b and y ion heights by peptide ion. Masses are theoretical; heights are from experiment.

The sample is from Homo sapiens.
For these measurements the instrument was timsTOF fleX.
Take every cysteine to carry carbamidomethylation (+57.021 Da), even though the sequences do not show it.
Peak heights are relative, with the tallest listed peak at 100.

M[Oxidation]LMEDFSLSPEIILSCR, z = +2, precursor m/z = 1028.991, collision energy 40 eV
335.150 (70) y_2+
422.182 (72) y_3+
521.210 (65) b_4+
535.266 (48) y_4+
636.237 (83) b_5+
648.350 (28) y_5+
761.434 (13) y_6+
783.305 (86) b_6+
870.337 (62) b_7+
890.476 (79) y_7+
983.421 (79) b_8+
987.529 (70) y_8+
1070.453 (59) b_9+
1074.561 (100) y_9+
1187.645 (13) y_10+
1274.677 (14) y_11+
1421.746 (32) y_12+

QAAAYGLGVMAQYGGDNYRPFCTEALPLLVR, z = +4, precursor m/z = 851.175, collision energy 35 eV
505.241 (53) b_5+
597.408 (31) y_5+
675.346 (14) b_7+
710.492 (53) y_6+
732.367 (38) b_8+
781.529 (29) y_7+
786.440 (87) y_13++
831.436 (100) b_9+
962.476 (43) b_10+
993.960 (100) b_19++
1011.017 (24) y_17++
1033.514 (22) b_11+
1039.528 (87) y_18++
1121.060 (91) y_19++
1161.572 (16) b_12+
1171.650 (45) y_10+
1185.089 (42) y_20++
1220.608 (57) y_21++

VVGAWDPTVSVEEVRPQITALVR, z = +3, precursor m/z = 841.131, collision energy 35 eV
199.144 (59) b_2+
327.203 (97) b_4+
513.282 (35) b_5+
576.864 (87) y_10++
628.309 (92) b_6+
725.362 (47) b_7+
798.957 (59) y_14++
812.920 (10) b_15++
826.409 (70) b_8+
899.015 (77) y_16++
925.478 (55) b_9+
947.541 (100) y_17++
1005.055 (62) y_18++
1098.095 (69) y_19++
1111.578 (70) b_11+
1162.124 (65) y_21++